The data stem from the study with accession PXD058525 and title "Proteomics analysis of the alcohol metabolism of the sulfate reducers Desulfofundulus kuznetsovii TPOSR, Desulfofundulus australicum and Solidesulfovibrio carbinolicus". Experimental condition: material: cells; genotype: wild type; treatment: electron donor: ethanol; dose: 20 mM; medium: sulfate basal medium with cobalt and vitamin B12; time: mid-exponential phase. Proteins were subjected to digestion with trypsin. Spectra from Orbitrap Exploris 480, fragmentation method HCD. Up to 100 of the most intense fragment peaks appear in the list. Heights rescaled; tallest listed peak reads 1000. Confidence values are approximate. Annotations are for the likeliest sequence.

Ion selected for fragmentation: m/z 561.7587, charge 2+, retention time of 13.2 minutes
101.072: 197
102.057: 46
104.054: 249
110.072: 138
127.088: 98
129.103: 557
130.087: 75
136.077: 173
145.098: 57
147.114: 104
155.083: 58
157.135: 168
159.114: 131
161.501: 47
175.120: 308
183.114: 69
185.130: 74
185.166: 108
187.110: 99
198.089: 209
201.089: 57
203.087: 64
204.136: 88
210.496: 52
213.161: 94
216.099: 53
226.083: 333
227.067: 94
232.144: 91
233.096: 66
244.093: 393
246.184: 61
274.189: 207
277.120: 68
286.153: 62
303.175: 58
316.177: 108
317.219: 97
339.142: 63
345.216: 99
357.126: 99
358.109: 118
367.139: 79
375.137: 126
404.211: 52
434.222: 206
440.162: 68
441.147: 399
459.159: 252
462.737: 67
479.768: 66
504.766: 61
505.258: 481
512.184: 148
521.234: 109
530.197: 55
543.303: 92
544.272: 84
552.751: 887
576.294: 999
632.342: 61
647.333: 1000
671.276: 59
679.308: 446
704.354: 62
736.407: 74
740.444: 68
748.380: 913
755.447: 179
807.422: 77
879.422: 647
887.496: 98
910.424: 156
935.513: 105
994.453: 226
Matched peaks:
y1 +R 175.120
y2 +Q 303.175
y3 +M 434.222
y4 +A 505.258
y5 +A 576.294
y6 +A 647.333
y7 +T 748.380
y8 +M 879.422
y9 +D 994.453
b2 +QD 244.093
b3 +M 375.137
y2-NH3 286.153
b2-H2O 226.083
b2-NH3 227.067
b3-H2O 357.126
b3-NH3 358.109
b4-NH3 459.159
b5-NH3 530.197
b7-H2O 671.276
a1 101.072
a2 216.099
prec-H2O++ 552.751
internal-AM 203.087
internal-MT 233.096
immonium M 104.054
Plausible peptides: {"QDMTAAAMQR": 0.99}
Calculated monoisotopic mass: 1121.4958 Da
Error: +6.3 ppm
Measured neutral mass: 1121.503 Da
Order taken from the database: none